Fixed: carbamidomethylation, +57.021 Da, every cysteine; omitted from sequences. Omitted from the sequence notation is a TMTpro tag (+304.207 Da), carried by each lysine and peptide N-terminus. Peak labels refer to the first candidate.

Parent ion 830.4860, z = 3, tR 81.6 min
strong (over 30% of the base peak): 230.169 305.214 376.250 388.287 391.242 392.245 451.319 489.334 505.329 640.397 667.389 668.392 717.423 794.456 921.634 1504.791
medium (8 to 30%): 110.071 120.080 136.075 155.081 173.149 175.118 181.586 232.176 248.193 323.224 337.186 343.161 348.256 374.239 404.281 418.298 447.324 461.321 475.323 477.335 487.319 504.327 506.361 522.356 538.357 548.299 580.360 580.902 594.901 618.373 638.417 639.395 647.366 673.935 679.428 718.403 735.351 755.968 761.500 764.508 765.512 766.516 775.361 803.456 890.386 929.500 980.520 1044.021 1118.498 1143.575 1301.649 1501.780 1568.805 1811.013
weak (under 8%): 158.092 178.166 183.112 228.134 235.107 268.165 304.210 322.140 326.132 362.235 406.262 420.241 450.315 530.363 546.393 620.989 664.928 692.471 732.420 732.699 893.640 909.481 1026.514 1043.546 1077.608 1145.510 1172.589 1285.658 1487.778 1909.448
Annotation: 136.075 (Y immonium) | 268.165 (PGL internal) | 305.214 (cleaved tag) | 322.140 (SAY internal) | 348.256 (a1+) | 376.250 (b1+) | 451.319 (y1+) | 461.321 (b3++) | 489.334 (b2+) | 538.357 (b5++) | 580.360 (y2+) | 594.901 (b6++) | 638.417 (b7++) | 664.928 (b8-H2O++) | 673.935 (b8++) | 679.428 (y3+) | 794.456 (y4+) | 893.640 (a3+) | 909.481 (y5+) | 921.634 (b3+) | 980.520 (y6+) | 1143.575 (y7+) | 1301.649 (y9+) | 1568.805 (y12+) | 1811.013 (b12+)
Proposed peptide: ALKPGLSAYADDVEK (0.99)
Calculated monoisotopic mass: 2488.4359 Da
Precursor error: +0.1 ppm
Matched intensity: 33%
Backbone bonds with an ion: 13 of 14
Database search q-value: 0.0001
Observed mass: 2488.436 Da
Residues the ladder does not order: P4-G5
Likely also present: ALENPDTASLLGR (2+), giving 175.118 (y1+) | 618.373 (b3+) | 717.423 (y7+) | 732.420 (b4+) | 929.500 (y9+) | 1043.546 (y10+) | 1172.589 (y11+)

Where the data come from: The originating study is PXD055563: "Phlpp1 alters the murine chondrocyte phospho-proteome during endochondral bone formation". The sample comes from Mus musculus. Experimental condition: material: chondrocytes; extract: total protein (unenriched); fraction: 12. The proteins had been digested by trypsin. The instrument was Orbitrap Fusion Lumos.